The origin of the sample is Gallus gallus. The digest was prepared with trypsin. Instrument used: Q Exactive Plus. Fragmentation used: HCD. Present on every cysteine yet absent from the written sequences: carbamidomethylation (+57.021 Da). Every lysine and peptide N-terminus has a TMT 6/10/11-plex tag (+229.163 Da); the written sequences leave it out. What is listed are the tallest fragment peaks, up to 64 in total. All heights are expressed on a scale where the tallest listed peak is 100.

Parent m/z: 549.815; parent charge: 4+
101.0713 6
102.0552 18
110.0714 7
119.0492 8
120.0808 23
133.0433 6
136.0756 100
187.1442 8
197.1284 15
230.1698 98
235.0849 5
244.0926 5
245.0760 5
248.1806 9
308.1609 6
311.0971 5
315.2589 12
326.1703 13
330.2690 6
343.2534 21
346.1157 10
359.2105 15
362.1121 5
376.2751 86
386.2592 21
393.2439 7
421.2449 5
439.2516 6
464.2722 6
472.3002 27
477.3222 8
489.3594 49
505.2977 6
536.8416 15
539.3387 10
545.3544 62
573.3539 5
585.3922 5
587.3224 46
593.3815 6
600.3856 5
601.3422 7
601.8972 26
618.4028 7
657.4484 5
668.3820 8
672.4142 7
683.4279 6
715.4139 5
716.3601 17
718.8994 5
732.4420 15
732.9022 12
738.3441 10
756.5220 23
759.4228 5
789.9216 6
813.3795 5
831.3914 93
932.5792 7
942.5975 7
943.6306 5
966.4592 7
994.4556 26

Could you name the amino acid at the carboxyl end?
Lysine (K)

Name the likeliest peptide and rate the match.
ELDEDYIKNELK [secure, 99%]

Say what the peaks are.
136.0756 Y immonium; 230.1698 cleaved tag; 831.3914 b5+; 376.2751 y1+; 545.3544 y5++; 489.3594 y2+; 587.3224 b3+; 472.3002 b2+; 994.4556 b6+; 601.8972 y6++; 102.0552 E immonium; 716.3601 b4+; 359.2105 b1+; 732.4420 y4+; 536.8416 y5-NH3++; 732.9022 b8++; 618.4028 y3+; 966.4592 a6+; 683.4279 y7++; 593.3815 y6-NH3++; 789.9216 b9++; 715.4139 y4-NH3+; 813.3795 b5-H2O+; 245.0760 int. DE; 600.3856 y3-H2O+; 585.3922 int. IKN; 244.0926 int. NE

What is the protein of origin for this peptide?
Coactosin-like protein (COTL1, C7G537), residues 119 to 130.

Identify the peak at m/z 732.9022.
m/z 732.9022 represents b8++, namely the first 8 residues (ELDEDYIK), charge 2+.

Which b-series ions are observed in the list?
b1, b2, b3, b4, b5, b6, b8 and b9.